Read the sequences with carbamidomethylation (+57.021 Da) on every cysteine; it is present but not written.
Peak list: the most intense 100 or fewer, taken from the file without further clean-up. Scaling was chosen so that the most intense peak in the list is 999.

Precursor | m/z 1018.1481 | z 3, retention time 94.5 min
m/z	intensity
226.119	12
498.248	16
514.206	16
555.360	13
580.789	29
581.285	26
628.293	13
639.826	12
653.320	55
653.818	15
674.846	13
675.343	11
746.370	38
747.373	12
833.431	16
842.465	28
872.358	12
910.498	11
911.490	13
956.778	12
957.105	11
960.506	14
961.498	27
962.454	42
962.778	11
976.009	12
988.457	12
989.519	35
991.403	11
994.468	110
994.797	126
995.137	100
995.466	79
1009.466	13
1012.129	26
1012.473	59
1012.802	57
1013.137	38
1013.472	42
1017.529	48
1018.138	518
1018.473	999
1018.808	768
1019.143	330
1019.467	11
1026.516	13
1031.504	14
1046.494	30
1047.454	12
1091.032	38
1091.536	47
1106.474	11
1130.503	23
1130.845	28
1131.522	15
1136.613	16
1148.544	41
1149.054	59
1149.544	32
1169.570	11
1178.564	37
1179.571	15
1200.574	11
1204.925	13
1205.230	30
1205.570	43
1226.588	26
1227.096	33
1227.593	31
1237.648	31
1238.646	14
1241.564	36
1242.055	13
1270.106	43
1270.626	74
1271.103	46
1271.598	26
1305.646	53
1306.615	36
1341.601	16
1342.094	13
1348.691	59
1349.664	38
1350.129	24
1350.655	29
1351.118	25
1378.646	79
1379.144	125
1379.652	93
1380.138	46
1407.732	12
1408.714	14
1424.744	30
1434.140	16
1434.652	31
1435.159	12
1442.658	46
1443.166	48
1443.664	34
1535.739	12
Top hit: APQGCSGVDECARQEGLTFFGTELAPVR (prob. 0.90)
Mods: only the fixed ones
Calculated mass: 3051.4179 Da
Error: +1.5 ppm
Share of listed intensity explained: 76%
Protein: Pre-B-cell leukemia transcription factor-interacting protein 1 (PBXIP1, Q96AQ6)
Species: Homo sapiens
Precursor neutral mass: 3051.422 Da
Stretches of unproven order: G7-V8, C11-E15, G16-L17, G21-E23, L24-A25, P26-R28
Annotation: parent 3+ iso1 = 1018.47, parent 3+ iso2 = 1018.81, parent 3+ = 1018.14, parent 3+ iso3 = 1019.14, y27 3+ iso1 = 994.80, y25 2+ iso1 = 1379.14, y27 3+ = 994.47, y27 3+ iso2 = 995.14, y25 2+ iso2 = 1379.65, y25 2+ = 1378.65, y27 3+ iso3 = 995.47, y20 2+ iso1 = 1149.05, parent-NH3 3+ = 1012.47, parent-NH3 3+ iso1 = 1012.80, y26 2+ iso1 = 1443.17, y19 2+ iso1 = 1091.54, y26 2+ = 1442.66, y23 2+ = 1270.11, parent-NH3 3+ iso3 = 1013.47, y20 2+ = 1148.54, parent-NH3 3+ iso2 = 1013.14, y19 2+ = 1091.03, y9 = 989.52, y26 2+ iso2 = 1443.66, y22 2+ iso1 = 1227.10, y11 = 1237.65, y22 2+ iso2 = 1227.59, y26-NH3 2+ iso1 = 1434.65, y8 = 842.47, parent-H2O 3+ = 1012.13, y22 2+ = 1226.59, y24 2+ = 1350.13, y26-NH3 2+ = 1434.14, y10 = 1136.61, b25 2+ = 1341.60, b5 = 514.21, y11 iso1 = 1238.65, b25 2+ iso1 = 1342.09, y18 2+ = 1026.52, y5 = 555.36, b9 = 872.36, y26-NH3 2+ iso2 = 1435.16, y13 = 1407.73

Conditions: Origin (species): Homo sapiens. Experimental condition: strain: U2OS; extract: His10-SUMO-2 conjugate purification (denaturing). Proteins were proteolysed with trypsin. Fragmentation mode: HCD.